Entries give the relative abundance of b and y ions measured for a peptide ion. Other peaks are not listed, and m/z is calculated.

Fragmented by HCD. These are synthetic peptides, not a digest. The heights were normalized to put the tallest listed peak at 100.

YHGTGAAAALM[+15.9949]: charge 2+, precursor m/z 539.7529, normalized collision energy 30
166.053 = 100 "y1", 279.137 = 46 "y2", 301.130 = 12 "b2", 329.651 = 4 "b7^2", 350.174 = 7 "y3"
365.169 = 5 "b8^2", 400.688 = 11 "b9^2", 587.257 = 4 "b6", 658.294 = 15 "b7", 729.331 = 32 "b8"
800.369 = 67 "b9", 913.453 = 40 "b10"

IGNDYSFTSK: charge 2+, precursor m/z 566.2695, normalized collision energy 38
147.113 = 28 "y1", 171.113 = 38 "b2", 234.145 = 60 "y2", 285.156 = 6 "b3", 335.193 = 81 "y3"
482.261 = 62 "y4", 569.293 = 86 "y5", 732.356 = 48 "y6", 847.383 = 28 "y7", 961.426 = 18 "y8"
1018.448 = 100 "y9"

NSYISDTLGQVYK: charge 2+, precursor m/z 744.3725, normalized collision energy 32
147.113 = 9 "y1", 202.082 = 30 "b2", 310.176 = 17 "y2", 365.146 = 92 "b3", 409.245 = 13 "y3"
478.230 = 6 "b4", 537.303 = 6 "y4", 594.325 = 30 "y5", 707.409 = 12 "y6", 808.456 = 19 "y7"
923.483 = 19 "y8", 1010.515 = 100 "y9", 1123.599 = 40 "y10", 1286.663 = 12 "y11"

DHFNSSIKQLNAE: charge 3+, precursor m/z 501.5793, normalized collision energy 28
148.060 = 100 "y1", 219.098 = 34 "y2", 253.093 = 32 "b2", 301.122 = 2 "b5^2", 333.140 = 3 "y3"
344.638 = 2 "b6^2", 400.162 = 14 "b3", 514.204 = 12 "b4", 529.257 = 17 "b9^2", 585.799 = 18 "b10^2"
601.237 = 12 "b5", 642.820 = 16 "b11^2", 678.339 = 13 "b12^2", 688.269 = 13 "b6", 702.378 = 7 "y6"
801.353 = 15 "b7", 815.462 = 4 "y7", 929.448 = 5 "b8"

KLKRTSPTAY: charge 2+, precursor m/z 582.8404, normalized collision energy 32
182.081 = 25 "y1", 242.186 = 4 "b2", 253.118 = 13 "y2", 357.735 = 3 "b6^2", 406.261 = 5 "b7^2"
451.219 = 11 "y4", 456.785 = 45 "b8^2", 462.251 = 2 "y8^2", 492.303 = 100 "b9^2", 518.793 = 4 "y9^2"
526.382 = 3 "b4", 714.462 = 13 "b6", 795.400 = 6 "y7", 912.562 = 10 "b8", 923.495 = 28 "y8"
983.600 = 16 "b9", 1036.579 = 22 "y9"

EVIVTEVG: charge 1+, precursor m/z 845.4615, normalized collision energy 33
175.108 = 6 "y2", 229.118 = 100 "b2", 304.150 = 5 "y3", 342.202 = 93 "b3", 441.271 = 25 "b4"
542.318 = 13 "b5", 671.361 = 12 "b6"

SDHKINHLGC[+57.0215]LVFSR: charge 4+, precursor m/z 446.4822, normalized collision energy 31
175.119 = 16 "y1", 205.113 = 3 "y3^2", 262.151 = 14 "y2", 340.125 = 4 "b3", 388.186 = 3 "b10^3"
391.205 = 6 "y6^2", 409.219 = 100 "y3", 416.707 = 4 "b7^2", 468.220 = 2 "b4", 473.249 = 8 "b8^2"
501.759 = 10 "b9^2", 508.288 = 22 "y4", 581.304 = 2 "b5", 581.775 = 49 "b10^2", 621.372 = 1 "y5"
638.317 = 16 "b11^2", 695.347 = 2 "b6", 832.406 = 2 "b7"

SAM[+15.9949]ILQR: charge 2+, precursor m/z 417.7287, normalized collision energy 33
159.076 = 30 "b2", 175.119 = 62 "y1", 303.178 = 29 "y2", 306.112 = 23 "b3", 338.694 = 4 "y5^2"
374.213 = 11 "y6^2", 416.262 = 77 "y3", 419.196 = 2 "b4", 529.346 = 100 "y4", 676.381 = 32 "y5"
747.418 = 3 "y6"

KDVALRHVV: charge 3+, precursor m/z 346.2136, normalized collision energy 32
118.086 = 30 "y1", 217.155 = 14 "y2", 244.129 = 7 "b2", 342.214 = 6 "b6^2", 343.198 = 5 "b3"
347.722 = 7 "y6^2", 354.214 = 8 "y3", 397.256 = 16 "y7^2", 410.743 = 22 "b7^2", 454.769 = 5 "y8^2"
510.315 = 19 "y4", 527.319 = 7 "b5", 623.399 = 23 "y5", 683.420 = 15 "b6", 694.436 = 100 "y6"
793.504 = 3 "y7", 820.479 = 5 "b7"

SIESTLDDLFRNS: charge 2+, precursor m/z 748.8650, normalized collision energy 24
201.123 = 97 "b2", 330.166 = 51 "b3", 417.198 = 18 "b4", 490.246 = 4 "y8^2", 518.246 = 10 "b5"
540.770 = 2 "y9^2", 584.286 = 2 "y10^2", 631.330 = 10 "b6", 648.807 = 19 "y11^2", 746.357 = 14 "b7"
751.373 = 38 "y6", 866.400 = 100 "y7", 979.484 = 56 "y8", 1080.532 = 34 "y9", 1167.564 = 49 "y10"
1277.637 = 3 "b11", 1296.607 = 48 "y11"

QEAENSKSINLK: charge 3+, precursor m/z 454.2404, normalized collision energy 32
147.113 = 56 "y1", 244.166 = 1 "y4^2", 258.108 = 4 "b2", 260.197 = 29 "y2", 287.682 = 1 "y5^2"
329.146 = 1 "b3", 351.729 = 7 "y6^2", 374.240 = 33 "y3", 395.245 = 17 "y7^2", 452.267 = 39 "y8^2"
487.324 = 19 "y4", 516.788 = 26 "y9^2", 552.306 = 69 "y10^2", 572.231 = 1 "b5", 574.356 = 100 "y5"
616.828 = 5 "y11^2", 702.451 = 21 "y6", 789.483 = 18 "y7", 903.526 = 13 "y8", 1032.568 = 2 "y9"